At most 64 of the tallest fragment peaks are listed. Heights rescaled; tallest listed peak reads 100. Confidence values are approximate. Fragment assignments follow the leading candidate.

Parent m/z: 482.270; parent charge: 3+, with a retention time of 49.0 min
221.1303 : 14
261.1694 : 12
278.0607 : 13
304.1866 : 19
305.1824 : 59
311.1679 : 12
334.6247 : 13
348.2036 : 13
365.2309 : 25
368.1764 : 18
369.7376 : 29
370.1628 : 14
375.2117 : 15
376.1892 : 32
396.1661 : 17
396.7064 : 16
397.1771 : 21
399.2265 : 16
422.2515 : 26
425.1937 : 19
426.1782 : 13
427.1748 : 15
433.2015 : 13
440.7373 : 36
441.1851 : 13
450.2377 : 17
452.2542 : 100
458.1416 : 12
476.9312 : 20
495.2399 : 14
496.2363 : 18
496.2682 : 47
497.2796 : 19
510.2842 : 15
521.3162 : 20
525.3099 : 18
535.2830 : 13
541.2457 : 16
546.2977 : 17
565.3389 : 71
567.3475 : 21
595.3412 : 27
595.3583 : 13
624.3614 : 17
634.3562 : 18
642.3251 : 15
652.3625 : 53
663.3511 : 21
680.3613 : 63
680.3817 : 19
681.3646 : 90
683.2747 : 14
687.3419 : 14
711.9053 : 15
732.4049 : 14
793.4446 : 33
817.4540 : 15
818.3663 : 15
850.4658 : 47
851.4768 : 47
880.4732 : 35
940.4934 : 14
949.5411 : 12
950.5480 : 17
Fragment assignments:
y3: 305.1824
b3-NH3: 348.2036
b3: 365.2309
internal-VHM: 368.1764
internal-DIF: 376.1892
internal-GIDI: 399.2265
b8++: 440.7373
y4: 452.2542
b4: 496.2682
b9++: 497.2796
y5: 565.3389
a5: 567.3475
b5: 595.3412
b6-H2O: 634.3562
b6: 652.3625
y6: 680.3613
y7: 793.4446
y8: 850.4658
y8 M+1: 851.4768
b8: 880.4732
y9: 949.5411
Candidates, best first:
1. KVHMVGIDIFTGK - 99%
Calculated monoisotopic mass: 1443.7908 Da
Matched intensity: 51%
Cleavages seen: 8 of 12
Observed mass: 1443.788 Da
Termini: one end was not made by the enzyme

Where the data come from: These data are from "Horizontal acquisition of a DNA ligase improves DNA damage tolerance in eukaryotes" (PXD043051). Sampled organism(s): Adineta vaga. Sample conditions: material: whole animal soluble protein extract. Protease: trypsin. Instrument for these spectra: timsTOF Pro.